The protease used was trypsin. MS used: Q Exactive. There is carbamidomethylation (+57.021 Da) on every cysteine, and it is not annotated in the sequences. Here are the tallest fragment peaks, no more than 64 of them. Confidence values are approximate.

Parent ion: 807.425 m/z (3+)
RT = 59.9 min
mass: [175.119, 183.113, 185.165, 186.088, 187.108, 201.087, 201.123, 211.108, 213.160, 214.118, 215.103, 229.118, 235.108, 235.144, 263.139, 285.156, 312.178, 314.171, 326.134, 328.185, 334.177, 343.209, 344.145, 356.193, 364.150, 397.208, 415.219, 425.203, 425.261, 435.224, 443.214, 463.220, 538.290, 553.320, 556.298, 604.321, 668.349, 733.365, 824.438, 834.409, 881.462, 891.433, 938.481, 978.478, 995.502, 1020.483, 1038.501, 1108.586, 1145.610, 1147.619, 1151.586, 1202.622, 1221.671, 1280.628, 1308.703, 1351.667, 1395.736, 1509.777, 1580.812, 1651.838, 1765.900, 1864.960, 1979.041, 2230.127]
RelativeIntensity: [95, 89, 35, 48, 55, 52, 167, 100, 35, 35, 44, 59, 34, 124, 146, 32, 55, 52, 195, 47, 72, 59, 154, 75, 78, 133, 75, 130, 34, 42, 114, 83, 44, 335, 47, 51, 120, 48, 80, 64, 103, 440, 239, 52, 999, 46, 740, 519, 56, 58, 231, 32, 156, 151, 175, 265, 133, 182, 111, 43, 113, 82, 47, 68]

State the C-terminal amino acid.
Arginine (R)

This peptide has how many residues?
It has 25 residues.

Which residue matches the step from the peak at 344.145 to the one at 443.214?
Spacing 99.069 -> valine (V), residue mass 99.068.

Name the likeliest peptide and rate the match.
EVDVIVNAANSSLLGGGGVDGAIHR
Probability: 99%
Next best: none

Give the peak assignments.
175.12 = y1 | 185.17 = internal VI-CO | 186.09 = internal NA | 187.11 = internal VD-CO | 201.12 = a2 | 211.11 = b2-H2O | 213.16 = internal VI | 214.12 = internal VN | 215.10 = internal VD | 229.12 = b2 | 285.16 = internal VNA | 312.18 = y2 | 314.17 = internal VDV | 326.13 = b3-H2O | 328.19 = internal DVI | 344.15 = b3 | 356.19 = internal VNAA | 415.22 = a4 | 425.20 = b4-H2O | 425.26 = y3 | 443.21 = b4 | 538.29 = b5-H2O | 553.32 = y5 | 556.30 = b5 | 668.35 = y6 | 824.44 = y8 | 881.46 = y9 | 938.48 = y10 | 978.48 = y11-NH3 | 995.50 = y11 | 1108.59 = y12 | 1221.67 = y13 | 1308.70 = y14 | 1395.74 = y15 | 1509.78 = y16 | 1580.81 = y17 | 1651.84 = y18 | 1765.90 = y19 | 1864.96 = y20
Likely co-fragmented peptide: VYAEIFGTENFPAR, charge 2, m/z 807.40; its peaks: 263.14 = b2 | 334.18 = b3 | 343.21 = y3 | 463.22 = b4 | 604.32 = y5 | 733.37 = y6 | 834.41 = y7 | 891.43 = y8 | 1038.50 = y9 | 1151.59 = y10 | 1280.63 = y11 | 1351.67 = y12